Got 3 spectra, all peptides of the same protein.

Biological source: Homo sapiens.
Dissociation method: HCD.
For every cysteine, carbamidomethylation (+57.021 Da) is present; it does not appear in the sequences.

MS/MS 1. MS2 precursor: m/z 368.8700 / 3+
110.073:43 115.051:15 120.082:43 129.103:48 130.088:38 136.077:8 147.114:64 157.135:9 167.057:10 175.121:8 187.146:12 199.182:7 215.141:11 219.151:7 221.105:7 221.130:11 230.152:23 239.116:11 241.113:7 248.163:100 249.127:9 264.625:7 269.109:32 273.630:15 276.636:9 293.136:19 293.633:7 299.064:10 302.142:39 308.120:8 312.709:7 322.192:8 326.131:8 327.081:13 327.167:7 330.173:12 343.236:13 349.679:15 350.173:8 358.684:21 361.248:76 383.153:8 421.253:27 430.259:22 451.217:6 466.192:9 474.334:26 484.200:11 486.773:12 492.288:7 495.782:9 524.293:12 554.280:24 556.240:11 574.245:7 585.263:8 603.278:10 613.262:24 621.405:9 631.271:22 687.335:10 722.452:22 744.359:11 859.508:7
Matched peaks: 110.073 immonium H, 115.051 b2, 120.082 immonium F, 129.103 y1-H2O, 130.088 y1-NH3, 147.114 y1, 187.146 internal-LT-CO, 215.141 internal-LT, 221.105 internal-HT-H2O, 221.130 internal-TF-CO, 230.152 y2-H2O, 239.116 internal-HT, 241.113 internal-MH-CO, 248.163 y2, 249.127 internal-TF, 269.109 internal-MH, 326.131 internal-GMH, 343.236 y3-H2O, 361.248 y3, 383.153 b4, 421.253 y7-H2O++, 430.259 y7++, 466.192 b5-H2O, 474.334 y4, 484.200 b5, 486.773 y8-H2O++, 495.782 y8++, 524.293 y9++, 603.278 a6, 613.262 b6-H2O, 621.405 y5, 631.271 b6, 722.452 y6, 744.359 b7, 859.508 y7
Assignment: GGMHTFLLTK
Confidence: near certain, 99%
Competing matches: n/a

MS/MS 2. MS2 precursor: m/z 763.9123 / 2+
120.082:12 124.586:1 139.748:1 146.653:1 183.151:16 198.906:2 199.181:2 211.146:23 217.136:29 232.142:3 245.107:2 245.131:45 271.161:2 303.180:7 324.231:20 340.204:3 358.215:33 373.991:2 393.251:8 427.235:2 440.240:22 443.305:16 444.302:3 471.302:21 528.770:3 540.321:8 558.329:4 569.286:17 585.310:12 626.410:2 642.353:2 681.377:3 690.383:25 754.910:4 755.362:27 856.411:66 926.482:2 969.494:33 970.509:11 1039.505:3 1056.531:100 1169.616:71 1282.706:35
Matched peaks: 120.082 immonium F, 183.151 internal-PI-CO, 211.146 internal-PI, 217.136 a2, 232.142 y2, 245.131 b2, 303.180 y3, 324.231 internal-PIL, 340.204 b3-H2O, 358.215 b3, 440.240 y4, 443.305 a4, 471.302 b4, 528.770 y9++, 540.321 b5-H2O, 558.329 b5, 569.286 y5, 585.310 y10++, 681.377 y12-H2O++, 690.383 y12++, 754.910 p-H2O++, 755.362 y6, 856.411 y7, 969.494 y8, 1039.505 y9-NH3, 1056.531 y9, 1169.616 y10, 1282.706 y11
Assignment: FPILSITWEHAGR
Confidence: near certain, 99%
Competing matches: n/a

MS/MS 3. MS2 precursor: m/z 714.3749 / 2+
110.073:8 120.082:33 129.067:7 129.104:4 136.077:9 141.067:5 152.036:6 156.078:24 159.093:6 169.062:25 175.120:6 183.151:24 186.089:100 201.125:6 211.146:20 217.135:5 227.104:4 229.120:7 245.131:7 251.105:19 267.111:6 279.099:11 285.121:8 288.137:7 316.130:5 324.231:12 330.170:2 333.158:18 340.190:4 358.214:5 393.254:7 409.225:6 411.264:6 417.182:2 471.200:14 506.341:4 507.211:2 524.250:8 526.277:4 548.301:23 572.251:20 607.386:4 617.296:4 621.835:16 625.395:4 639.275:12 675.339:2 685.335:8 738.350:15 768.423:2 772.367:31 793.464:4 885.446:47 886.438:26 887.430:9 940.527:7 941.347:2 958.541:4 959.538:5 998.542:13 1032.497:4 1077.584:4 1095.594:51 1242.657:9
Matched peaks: 110.073 immonium H, 120.082 immonium F, 156.078 y1, 159.093 immonium W, 169.062 b2-NH3, 183.151 internal-PI-CO, 186.089 b2, 201.125 internal-LS, 211.146 internal-PI, 217.135 internal-FP-CO, 245.131 internal-FP, 267.111 y2-H2O, 285.121 y2, 288.137 internal-TW, 316.130 b3-NH3, 324.231 internal-PIL, 333.158 b3, 358.214 internal-FPI, 411.264 internal-PILS, 417.182 internal-TWE, 471.200 y3, 548.301 y9++, 572.251 y4, 621.835 y10++, 625.395 internal-PILSIT, 685.335 y5, 772.367 y6, 885.446 y7, 940.527 b9-NH3, 998.542 y8, 1077.584 y9-H2O, 1095.594 y9, 1242.657 y10
Assignment: GQFPILSITWEH
Confidence: near certain, 99%
Competing matches: n/a

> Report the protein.
Leukocyte immunoglobulin-like receptor subfamily A member 3 (LILRA3, Q8N6C8).

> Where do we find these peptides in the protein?
GQFPILSITWEH (81-92), FPILSITWEHAGR (83-95), GGMHTFLLTK (350-359).

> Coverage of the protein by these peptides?
25 of 439 residues covered (6%).